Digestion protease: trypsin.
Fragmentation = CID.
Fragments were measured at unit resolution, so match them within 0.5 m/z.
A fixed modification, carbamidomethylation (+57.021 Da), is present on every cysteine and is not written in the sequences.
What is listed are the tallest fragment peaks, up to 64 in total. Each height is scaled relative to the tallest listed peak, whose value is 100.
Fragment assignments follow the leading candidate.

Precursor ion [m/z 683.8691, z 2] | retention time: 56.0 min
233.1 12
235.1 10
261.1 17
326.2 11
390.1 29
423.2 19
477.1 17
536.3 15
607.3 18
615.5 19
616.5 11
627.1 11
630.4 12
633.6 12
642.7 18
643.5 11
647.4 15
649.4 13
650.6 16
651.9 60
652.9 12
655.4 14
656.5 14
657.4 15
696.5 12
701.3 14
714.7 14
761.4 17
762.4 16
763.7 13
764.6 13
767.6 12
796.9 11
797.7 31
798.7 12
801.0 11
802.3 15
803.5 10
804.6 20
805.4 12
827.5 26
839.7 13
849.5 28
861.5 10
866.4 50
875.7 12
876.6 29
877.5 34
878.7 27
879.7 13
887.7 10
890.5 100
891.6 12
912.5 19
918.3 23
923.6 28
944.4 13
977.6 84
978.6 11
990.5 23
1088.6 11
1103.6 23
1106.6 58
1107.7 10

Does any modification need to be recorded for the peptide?
Yes, this peptide has oxidation on M1.

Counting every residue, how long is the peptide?
Its length is 12 residues.

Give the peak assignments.
423.2	y3
536.3	y4
607.3	y5
890.5	y8
977.6	y9
1106.6	y10
261.1	b2
390.1	b3
477.1	b4
944.4	b9
233.1	a2
891.6	y8 13C
978.6	y9 13C
1107.7	y10 13C

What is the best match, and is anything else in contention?
M[Oxidation]LESPSVAIYIK (confident, 99%)

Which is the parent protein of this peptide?
Sickle tail protein (Skt, A2AQ25, Mus musculus), residues 226 to 237 (other genes whose proteins hold it: 3).

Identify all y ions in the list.
y3, y4, y5, y8, y9 and y10.